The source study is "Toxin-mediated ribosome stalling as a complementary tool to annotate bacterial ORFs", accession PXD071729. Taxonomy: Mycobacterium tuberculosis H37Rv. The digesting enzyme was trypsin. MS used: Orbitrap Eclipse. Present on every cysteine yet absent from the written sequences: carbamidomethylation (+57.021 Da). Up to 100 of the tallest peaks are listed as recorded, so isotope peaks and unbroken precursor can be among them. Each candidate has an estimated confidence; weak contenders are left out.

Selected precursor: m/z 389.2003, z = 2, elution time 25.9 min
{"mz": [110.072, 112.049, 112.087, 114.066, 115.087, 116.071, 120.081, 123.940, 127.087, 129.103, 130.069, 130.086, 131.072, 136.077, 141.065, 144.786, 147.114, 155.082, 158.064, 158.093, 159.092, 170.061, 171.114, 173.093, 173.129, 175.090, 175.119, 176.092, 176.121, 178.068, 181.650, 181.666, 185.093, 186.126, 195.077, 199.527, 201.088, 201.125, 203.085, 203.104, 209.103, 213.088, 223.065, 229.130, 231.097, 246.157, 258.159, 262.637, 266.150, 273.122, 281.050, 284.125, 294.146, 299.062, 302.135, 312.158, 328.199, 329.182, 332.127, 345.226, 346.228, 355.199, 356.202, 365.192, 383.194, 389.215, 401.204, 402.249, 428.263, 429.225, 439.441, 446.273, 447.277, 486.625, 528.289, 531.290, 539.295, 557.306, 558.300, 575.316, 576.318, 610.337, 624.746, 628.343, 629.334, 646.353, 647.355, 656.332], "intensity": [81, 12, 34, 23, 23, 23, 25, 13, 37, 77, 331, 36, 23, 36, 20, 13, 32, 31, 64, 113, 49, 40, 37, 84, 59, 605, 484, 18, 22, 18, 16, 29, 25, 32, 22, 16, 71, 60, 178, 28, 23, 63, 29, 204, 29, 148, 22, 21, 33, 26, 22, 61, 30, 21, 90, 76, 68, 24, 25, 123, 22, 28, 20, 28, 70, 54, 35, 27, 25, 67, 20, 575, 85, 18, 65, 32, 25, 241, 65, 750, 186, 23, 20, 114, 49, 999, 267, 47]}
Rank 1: MAETVAR
Confidence in the match: 99%
Modified residues: none | Calculated monoisotopic mass: 776.3851 Da | Precursor error: +1.3 ppm | Explained intensity: 73% | Backbone bonds with an ion: 6 of 6 | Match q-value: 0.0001 | Protein match: GMP reductase (guaB1, P9WKI3) | Protein positions: 61-67 | Species: Mycobacterium tuberculosis
Peaks accounted for: 112.087 -> Imm-R-NH3 | 158.093 -> y1-NH3 | 171.114 -> internal VA | 173.093 -> internal AE-CO | 173.129 -> internal TV-CO | 175.090 -> a2 | 175.119 -> y1 | 176.092 -> a2+i | 176.121 -> y1+i | 201.088 -> internal AE | 201.125 -> internal TV | 203.085 -> b2 | 203.104 -> internal ET-CO | 213.088 -> internal ET-H2O | 229.130 -> y2-NH3 | 231.097 -> internal ET | 246.157 -> y2 | 284.125 -> internal AET-H2O | 302.135 -> internal AET | 328.199 -> y3-NH3 | 332.127 -> b3 | 345.226 -> y3 | 346.228 -> y3+i | 401.204 -> internal AETV | 428.263 -> y4-H2O | 446.273 -> y4 | 447.277 -> y4+i | 557.306 -> y5-H2O | 575.316 -> y5 | 576.318 -> y5+i | 628.343 -> y6-H2O | 646.353 -> y6 | 647.355 -> y6+i